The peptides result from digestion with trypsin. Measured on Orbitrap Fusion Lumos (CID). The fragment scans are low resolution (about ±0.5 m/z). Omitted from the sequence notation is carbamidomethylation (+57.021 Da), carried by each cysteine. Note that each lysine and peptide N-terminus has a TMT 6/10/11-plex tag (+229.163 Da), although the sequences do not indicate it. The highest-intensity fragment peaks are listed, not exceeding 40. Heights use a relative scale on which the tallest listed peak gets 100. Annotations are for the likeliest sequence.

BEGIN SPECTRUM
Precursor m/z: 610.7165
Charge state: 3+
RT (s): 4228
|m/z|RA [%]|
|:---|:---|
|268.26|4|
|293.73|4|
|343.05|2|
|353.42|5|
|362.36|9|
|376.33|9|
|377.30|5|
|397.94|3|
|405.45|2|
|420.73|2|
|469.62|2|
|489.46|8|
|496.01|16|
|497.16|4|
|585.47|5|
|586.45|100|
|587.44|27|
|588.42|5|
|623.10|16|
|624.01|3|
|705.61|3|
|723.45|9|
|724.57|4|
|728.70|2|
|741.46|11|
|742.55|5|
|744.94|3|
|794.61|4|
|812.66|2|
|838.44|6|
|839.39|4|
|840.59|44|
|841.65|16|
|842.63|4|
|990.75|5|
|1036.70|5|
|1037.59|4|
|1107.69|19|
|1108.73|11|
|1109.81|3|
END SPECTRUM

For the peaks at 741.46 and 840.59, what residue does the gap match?
Subtraction gives 99.13, which matches the residue mass of valine (V) (99.07).

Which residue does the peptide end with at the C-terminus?
That is lysine (K).

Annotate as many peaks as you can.
y1 = 376.33; y2 = 489.46; y3 = 586.45; y3++ = 293.73; y4++ = 362.36; y5 = 794.61; y5++ = 397.94; y7 = 990.75; y7++ = 496.01; b6 = 741.46; b7 = 840.59; b7++ = 420.73; b9 = 1036.70; b10 = 1107.69; b11++ = 623.10; y4-H2O = 705.61; y4 or b6-H2O = 723.45; y3 isotope = 587.44; b6 isotope = 742.55; b7 isotope = 841.65; b10 isotope = 1108.73

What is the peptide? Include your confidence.
LNGLGGVPVAHPLK, 99%

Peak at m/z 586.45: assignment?
m/z 586.45 is assigned as y3, that is, the last 3 residues (PLK), charge 1+.

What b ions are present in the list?
b6, b7, b9, b10 and b11.